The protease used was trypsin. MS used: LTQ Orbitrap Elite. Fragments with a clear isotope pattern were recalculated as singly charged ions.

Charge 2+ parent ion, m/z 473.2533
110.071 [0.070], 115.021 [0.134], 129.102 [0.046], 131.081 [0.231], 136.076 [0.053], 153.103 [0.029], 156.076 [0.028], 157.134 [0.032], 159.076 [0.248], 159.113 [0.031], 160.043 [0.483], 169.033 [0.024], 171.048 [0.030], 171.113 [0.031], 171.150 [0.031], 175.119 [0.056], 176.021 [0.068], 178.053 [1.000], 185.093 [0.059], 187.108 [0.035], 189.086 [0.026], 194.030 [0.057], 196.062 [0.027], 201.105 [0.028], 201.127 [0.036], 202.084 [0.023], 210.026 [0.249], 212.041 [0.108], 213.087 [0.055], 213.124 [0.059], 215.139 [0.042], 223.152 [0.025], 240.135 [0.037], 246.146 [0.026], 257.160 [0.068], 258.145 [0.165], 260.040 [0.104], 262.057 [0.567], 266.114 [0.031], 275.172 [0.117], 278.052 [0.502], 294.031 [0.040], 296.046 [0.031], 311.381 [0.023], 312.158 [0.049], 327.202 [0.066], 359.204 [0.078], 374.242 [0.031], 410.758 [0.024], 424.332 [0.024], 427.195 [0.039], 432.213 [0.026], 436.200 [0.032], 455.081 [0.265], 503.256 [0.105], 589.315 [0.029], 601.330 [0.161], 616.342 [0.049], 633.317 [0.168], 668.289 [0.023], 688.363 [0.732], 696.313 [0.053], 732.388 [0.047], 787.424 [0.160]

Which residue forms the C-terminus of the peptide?
Residue: arginine (R).

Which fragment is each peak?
{"175.119": "y1", "359.204": "y3", "601.330": "y5", "688.363": "y6", "787.424": "y7", "159.076": "b2", "258.145": "b3", "240.135": "b3-H2O", "131.081": "a2"}

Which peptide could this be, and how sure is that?
* SAVSELSPR (confidence 98%)

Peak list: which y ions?
y1, y3, y5, y6 and y7.